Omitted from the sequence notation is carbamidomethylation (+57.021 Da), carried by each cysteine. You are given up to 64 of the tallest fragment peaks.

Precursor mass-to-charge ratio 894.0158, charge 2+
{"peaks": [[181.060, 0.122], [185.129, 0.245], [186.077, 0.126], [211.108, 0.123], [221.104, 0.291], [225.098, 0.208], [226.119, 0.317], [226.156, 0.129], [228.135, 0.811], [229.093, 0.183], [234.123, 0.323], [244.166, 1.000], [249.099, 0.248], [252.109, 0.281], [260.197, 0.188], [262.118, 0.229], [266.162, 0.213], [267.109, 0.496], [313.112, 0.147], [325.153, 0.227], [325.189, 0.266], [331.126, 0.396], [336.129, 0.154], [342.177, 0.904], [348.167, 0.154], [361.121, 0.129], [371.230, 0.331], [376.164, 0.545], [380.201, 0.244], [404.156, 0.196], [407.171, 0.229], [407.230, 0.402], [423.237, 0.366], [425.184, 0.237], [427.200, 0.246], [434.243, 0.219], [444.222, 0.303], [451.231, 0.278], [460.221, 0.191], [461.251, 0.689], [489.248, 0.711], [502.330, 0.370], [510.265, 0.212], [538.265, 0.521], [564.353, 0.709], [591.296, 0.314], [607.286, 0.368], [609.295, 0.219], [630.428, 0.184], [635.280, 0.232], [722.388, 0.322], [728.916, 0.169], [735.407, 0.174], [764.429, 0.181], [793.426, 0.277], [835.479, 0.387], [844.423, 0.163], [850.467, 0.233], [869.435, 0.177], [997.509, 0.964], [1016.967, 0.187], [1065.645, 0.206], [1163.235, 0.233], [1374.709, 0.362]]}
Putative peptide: ALEHSALAINHKLEIK (secure)
PTMs: none
Formula: C80H135N23O23
Theoretical neutral mass: 1786.0101 Da
Mass error: +3.9 ppm
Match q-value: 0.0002
Species: Homo sapiens
Observed mass: 1786.017 Da
Residues whose order the peaks leave open: A1-L2, E3-H4, I9-H11, L13-E14, I15-K16
Assigned peaks:
m/z 185.129: b2
m/z 260.197: y2
m/z 371.230: y3-H2O
m/z 423.237: a4
m/z 451.231: b4
m/z 502.330: y4
m/z 538.265: b5
m/z 591.296: b6-H2O
m/z 609.295: b6
m/z 630.428: y5
m/z 722.388: b7
m/z 728.916: y13-NH3++
m/z 764.429: b14++
m/z 793.426: b8
m/z 1065.645: y9

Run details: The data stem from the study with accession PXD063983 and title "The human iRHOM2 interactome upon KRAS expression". Species sampled: Homo sapiens. Proteins were cut into peptides with trypsin. Instrument used: Q Exactive. Fragmentation used: HCD.